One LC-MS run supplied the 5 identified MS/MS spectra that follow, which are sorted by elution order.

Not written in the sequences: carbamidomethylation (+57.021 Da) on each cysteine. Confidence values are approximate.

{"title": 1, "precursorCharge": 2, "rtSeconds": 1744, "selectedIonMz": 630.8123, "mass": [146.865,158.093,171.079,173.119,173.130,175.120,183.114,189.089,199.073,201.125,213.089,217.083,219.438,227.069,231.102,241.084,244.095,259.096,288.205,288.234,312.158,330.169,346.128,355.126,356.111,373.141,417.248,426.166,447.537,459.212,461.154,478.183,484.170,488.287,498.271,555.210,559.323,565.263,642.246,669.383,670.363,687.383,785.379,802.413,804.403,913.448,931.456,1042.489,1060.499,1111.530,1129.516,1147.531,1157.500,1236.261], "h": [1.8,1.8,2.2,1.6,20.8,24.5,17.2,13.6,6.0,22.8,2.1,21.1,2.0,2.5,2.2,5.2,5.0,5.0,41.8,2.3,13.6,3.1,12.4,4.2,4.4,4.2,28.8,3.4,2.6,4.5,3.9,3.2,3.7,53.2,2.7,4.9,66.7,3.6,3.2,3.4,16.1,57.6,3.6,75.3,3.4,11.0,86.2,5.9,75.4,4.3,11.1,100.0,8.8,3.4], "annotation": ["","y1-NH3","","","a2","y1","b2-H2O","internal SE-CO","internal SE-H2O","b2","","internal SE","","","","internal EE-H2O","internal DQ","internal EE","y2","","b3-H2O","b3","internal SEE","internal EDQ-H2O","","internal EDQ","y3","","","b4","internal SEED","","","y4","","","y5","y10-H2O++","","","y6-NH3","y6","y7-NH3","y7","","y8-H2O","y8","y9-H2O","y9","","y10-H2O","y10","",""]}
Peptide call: ISEEDQAAELR, probability 99%
Theoretical neutral mass: 1259.5994 Da; Order taken from the database: none

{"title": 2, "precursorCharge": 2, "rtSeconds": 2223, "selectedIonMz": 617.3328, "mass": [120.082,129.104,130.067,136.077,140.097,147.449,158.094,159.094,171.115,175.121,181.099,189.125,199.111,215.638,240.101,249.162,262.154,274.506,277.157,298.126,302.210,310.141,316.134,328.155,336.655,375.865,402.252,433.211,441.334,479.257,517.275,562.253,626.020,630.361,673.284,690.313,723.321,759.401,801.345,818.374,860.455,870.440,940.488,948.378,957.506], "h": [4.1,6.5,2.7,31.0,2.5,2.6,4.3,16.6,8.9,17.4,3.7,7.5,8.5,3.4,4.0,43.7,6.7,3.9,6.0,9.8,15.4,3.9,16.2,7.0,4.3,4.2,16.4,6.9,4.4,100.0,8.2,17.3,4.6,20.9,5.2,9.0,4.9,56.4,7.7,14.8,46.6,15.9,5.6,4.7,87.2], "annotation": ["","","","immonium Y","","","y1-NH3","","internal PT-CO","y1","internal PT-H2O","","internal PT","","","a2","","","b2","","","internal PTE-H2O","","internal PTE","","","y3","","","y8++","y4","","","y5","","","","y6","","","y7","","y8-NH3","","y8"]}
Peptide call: YIPTELDQVR, probability 99%
Theoretical neutral mass: 1232.6401 Da; Order taken from the database: Y1-I2, Q8-V9

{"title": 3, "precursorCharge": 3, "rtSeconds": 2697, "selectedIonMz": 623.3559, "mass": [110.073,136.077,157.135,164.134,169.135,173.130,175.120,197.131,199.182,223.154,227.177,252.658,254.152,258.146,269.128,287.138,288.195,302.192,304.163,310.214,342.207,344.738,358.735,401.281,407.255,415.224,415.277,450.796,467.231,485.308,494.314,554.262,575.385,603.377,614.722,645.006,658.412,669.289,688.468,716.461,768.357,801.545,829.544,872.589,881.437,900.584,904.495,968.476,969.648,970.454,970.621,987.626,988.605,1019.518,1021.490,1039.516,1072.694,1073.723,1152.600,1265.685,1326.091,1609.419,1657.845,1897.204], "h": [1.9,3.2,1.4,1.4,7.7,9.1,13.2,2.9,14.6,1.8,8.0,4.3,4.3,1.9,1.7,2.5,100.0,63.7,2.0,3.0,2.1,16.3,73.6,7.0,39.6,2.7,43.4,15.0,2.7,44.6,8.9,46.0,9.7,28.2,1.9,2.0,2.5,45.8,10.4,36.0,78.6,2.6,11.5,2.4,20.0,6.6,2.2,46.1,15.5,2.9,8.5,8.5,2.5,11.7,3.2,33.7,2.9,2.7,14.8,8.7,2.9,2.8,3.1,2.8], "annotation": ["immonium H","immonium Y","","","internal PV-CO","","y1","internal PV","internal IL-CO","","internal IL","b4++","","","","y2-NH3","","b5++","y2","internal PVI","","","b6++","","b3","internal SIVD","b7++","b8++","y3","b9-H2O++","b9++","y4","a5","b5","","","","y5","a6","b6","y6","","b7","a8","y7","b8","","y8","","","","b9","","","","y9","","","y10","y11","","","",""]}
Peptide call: RLHPVILASIVDSYER, probability 99%
Theoretical neutral mass: 1867.0316 Da; Order taken from the database: R1-H3

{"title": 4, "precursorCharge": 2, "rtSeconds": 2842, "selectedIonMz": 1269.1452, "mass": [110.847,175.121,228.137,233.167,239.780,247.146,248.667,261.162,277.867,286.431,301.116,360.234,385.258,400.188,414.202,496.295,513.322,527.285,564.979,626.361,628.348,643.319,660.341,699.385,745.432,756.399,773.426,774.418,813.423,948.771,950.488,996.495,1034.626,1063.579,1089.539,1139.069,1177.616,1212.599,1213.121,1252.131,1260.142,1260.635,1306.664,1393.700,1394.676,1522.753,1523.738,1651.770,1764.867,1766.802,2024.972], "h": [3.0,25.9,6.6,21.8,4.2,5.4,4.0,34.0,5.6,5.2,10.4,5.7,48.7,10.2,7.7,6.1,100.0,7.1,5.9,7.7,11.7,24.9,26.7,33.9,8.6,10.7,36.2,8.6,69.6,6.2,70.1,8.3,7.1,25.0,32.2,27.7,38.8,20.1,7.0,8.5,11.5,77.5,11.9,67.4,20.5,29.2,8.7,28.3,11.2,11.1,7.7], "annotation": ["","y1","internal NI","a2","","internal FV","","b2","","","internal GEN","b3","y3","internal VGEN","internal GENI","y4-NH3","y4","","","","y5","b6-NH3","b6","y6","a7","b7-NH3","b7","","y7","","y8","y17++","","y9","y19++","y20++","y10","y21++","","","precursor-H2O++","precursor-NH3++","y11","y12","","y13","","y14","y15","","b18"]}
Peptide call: IFVGENILEESENLHNADQPLR, probability 99%
Theoretical neutral mass: 2536.2558 Da; Order taken from the database: G4-E5, P20-L21

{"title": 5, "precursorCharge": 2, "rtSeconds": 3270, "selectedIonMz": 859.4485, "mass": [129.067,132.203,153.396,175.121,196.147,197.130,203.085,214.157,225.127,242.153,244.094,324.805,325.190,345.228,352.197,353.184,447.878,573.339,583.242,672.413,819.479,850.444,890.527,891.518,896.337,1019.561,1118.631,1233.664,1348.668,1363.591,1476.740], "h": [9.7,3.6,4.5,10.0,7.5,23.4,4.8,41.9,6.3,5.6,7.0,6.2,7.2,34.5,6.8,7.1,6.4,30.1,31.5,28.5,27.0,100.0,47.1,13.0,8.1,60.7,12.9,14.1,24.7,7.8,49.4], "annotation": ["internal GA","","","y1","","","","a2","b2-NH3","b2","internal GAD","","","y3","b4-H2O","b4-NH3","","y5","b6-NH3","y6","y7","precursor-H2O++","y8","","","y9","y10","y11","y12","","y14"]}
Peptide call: QIGADDVEAFVIDAVR, probability 99%
Theoretical neutral mass: 1716.8683 Da; Order taken from the database: Q1-I2, G3-A4, I12-D13, A14-V15

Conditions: Origin (species): Homo sapiens. Which fragmentation method? HCD.